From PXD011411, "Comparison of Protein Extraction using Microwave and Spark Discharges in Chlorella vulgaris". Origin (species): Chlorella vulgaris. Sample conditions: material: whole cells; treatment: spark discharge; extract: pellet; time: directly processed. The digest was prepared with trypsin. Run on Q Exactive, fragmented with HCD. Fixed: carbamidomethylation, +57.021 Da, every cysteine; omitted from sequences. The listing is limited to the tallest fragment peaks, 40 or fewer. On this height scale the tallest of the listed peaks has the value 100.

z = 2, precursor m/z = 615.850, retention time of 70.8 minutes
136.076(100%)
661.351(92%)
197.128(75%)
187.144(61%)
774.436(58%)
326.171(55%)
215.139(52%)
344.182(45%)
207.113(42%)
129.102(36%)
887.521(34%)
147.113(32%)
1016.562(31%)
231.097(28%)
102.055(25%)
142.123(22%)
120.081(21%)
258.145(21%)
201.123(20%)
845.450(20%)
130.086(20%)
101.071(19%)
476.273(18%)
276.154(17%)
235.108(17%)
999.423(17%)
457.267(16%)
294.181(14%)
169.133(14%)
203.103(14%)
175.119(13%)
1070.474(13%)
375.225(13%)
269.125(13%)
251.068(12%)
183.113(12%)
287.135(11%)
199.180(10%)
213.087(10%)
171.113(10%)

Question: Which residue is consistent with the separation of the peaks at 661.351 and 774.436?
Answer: The distance between the peaks is 113.085, which fits the residue mass of leucine or isoleucine (L/I), 113.084.

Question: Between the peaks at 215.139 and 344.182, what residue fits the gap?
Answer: Between the peaks lies a gap of 129.043, matching glutamate (E), for which the residue mass is 129.043.

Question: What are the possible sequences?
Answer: {"LTELLGQTVEK": "almost certain"}

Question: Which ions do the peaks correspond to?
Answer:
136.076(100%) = none
661.351(92%) = y6
197.128(75%) = b2-H2O
187.144(61%) = a2
774.436(58%) = y7
326.171(55%) = b3-H2O
215.139(52%) = b2
344.182(45%) = b3
207.113(42%) = none
129.102(36%) = y1-H2O
887.521(34%) = y8
147.113(32%) = y1
1016.562(31%) = y9
231.097(28%) = int TE
102.055(25%) = E immonium
142.123(22%) = none
120.081(21%) = none
258.145(21%) = y2-H2O
201.123(20%) = int TV
845.450(20%) = none
130.086(20%) = y1-NH3
101.071(19%) = Q immonium
476.273(18%) = y4
276.154(17%) = y2
235.108(17%) = none
999.423(17%) = none
457.267(16%) = b4
294.181(14%) = none
169.133(14%) = none
203.103(14%) = int TE-CO
175.119(13%) = none
1070.474(13%) = none
375.225(13%) = y3
269.125(13%) = int GQT-H2O
251.068(12%) = none
183.113(12%) = int TV-H2O
287.135(11%) = int GQT
199.180(10%) = none
213.087(10%) = int TE-H2O
171.113(10%) = int LG

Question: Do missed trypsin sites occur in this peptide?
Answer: No.

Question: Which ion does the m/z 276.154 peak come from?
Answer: m/z 276.154 is labelled y2, which refers to the last 2 residues (EK), charge 1+.

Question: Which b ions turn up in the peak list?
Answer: b2, b3 and b4.